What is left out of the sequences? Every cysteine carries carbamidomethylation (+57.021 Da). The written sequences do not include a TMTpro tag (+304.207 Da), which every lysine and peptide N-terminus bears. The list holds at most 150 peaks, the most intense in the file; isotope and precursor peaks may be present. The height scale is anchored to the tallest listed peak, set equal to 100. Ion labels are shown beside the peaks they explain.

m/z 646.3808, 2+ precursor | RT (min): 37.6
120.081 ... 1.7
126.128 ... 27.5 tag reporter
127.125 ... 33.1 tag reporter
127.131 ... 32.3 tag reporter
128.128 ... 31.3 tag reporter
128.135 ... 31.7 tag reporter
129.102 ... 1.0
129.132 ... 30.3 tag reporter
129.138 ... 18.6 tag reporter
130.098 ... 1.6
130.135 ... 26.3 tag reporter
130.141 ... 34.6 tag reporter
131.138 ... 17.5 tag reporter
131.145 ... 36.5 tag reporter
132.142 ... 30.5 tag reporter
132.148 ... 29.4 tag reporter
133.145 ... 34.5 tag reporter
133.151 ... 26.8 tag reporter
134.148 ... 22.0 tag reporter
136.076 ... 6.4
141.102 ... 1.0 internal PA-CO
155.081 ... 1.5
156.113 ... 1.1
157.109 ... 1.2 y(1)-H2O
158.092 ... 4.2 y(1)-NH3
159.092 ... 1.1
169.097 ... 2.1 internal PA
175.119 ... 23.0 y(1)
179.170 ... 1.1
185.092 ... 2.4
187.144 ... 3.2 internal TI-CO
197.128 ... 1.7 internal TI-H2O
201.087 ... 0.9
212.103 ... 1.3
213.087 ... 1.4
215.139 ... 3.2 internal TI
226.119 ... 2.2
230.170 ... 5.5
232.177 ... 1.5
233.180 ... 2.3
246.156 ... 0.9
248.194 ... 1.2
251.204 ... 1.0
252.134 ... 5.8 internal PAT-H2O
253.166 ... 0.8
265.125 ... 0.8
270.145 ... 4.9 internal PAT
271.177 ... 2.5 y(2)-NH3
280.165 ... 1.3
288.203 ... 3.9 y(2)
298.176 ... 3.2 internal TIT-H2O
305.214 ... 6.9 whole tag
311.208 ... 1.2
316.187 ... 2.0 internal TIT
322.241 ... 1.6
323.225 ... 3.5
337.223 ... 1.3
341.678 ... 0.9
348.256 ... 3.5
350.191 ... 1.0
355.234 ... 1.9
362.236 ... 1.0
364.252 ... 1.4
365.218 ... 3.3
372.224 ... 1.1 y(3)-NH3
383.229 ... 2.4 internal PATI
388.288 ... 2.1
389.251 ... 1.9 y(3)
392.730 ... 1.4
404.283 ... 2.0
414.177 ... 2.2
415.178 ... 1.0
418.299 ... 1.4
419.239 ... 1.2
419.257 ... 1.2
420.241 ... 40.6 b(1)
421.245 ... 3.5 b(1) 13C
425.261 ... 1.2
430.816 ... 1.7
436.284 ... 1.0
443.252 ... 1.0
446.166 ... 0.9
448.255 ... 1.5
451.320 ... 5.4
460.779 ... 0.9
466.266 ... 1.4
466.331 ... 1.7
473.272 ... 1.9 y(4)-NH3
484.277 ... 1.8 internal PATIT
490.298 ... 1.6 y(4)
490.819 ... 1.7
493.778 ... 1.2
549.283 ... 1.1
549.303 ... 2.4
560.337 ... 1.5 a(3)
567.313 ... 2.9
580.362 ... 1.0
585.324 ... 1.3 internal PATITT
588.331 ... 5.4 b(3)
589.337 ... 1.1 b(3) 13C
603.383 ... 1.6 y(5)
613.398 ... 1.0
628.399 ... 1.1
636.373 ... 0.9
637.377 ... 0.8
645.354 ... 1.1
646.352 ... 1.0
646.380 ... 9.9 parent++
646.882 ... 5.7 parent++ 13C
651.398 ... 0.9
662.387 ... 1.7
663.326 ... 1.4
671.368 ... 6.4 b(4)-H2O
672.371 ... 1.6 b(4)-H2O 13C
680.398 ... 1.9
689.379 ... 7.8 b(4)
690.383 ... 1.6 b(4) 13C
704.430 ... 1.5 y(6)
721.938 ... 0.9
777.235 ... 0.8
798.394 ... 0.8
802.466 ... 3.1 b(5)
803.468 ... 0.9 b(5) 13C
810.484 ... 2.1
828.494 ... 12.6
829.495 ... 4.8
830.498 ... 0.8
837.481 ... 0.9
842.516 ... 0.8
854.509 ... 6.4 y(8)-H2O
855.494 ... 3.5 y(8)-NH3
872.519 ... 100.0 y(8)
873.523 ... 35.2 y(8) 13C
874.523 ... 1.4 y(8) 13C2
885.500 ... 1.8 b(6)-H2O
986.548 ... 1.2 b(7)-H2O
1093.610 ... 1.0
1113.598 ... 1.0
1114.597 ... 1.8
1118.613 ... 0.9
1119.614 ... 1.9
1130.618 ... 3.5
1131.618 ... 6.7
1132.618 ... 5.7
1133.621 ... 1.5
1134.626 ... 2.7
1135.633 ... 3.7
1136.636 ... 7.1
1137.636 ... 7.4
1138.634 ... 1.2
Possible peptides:
1) DPATITTLR: high
Backbone bonds with an ion: 7 of 8 | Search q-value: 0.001 | Source protein: Serine/threonine-protein phosphatase 2A 55 kDa regulatory subunit B beta isoform (Ppp2r2b, P36877) | Residues: 141-149 | Measured neutral mass: 1290.747 Da

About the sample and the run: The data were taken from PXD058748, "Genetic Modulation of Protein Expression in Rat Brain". Sampled organism(s): Rattus norvegicus. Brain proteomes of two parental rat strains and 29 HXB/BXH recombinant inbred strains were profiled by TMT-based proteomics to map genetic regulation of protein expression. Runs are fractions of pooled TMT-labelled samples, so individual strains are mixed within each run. Sample details: material: whole brain. The protein sample was treated with trypsin for digestion. Precursors were fragmented using HCD; instrument: Orbitrap Fusion.